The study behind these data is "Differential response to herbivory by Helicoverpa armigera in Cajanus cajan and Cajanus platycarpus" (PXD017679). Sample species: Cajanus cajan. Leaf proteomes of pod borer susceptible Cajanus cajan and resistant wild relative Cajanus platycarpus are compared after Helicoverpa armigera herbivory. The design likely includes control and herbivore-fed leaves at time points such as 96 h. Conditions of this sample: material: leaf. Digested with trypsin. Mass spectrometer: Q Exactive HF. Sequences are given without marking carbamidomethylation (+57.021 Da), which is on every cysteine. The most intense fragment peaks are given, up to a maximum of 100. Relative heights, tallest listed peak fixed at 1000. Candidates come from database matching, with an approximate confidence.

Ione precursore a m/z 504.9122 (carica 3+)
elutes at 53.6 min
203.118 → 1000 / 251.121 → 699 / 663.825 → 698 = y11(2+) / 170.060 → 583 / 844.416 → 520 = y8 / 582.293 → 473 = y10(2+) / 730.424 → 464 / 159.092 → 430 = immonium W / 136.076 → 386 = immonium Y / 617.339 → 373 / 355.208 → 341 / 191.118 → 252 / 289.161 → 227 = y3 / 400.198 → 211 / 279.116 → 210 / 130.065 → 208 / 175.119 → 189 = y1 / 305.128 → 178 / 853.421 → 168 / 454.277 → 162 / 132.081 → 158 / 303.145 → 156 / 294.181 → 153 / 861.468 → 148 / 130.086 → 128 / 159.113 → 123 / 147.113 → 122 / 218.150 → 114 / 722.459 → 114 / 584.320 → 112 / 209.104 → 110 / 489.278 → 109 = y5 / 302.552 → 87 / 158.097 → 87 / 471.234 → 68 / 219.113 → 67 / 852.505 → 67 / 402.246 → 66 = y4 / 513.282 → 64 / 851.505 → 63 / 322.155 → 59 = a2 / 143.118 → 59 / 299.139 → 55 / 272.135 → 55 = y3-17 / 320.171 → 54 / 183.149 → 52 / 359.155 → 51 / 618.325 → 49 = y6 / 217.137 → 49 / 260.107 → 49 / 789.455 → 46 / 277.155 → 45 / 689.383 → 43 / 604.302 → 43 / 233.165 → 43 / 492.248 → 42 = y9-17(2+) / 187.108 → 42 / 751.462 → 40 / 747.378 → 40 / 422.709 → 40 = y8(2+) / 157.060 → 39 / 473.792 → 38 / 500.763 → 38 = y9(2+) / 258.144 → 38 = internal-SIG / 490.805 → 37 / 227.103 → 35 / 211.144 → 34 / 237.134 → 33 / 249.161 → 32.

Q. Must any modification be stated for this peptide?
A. Nope.

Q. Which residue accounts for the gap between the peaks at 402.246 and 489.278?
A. Delta = 87.032; match: serine (S) (residue mass 87.032).

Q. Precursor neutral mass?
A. 1511.715 Da, obtained as 3 × (m/z − 1.00728).

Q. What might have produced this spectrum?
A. WYYRPEESIGGR - 99%

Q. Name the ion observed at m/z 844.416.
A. What appears at m/z 844.416 is y8, namely the last 8 residues (PEESIGGR), charge 1+.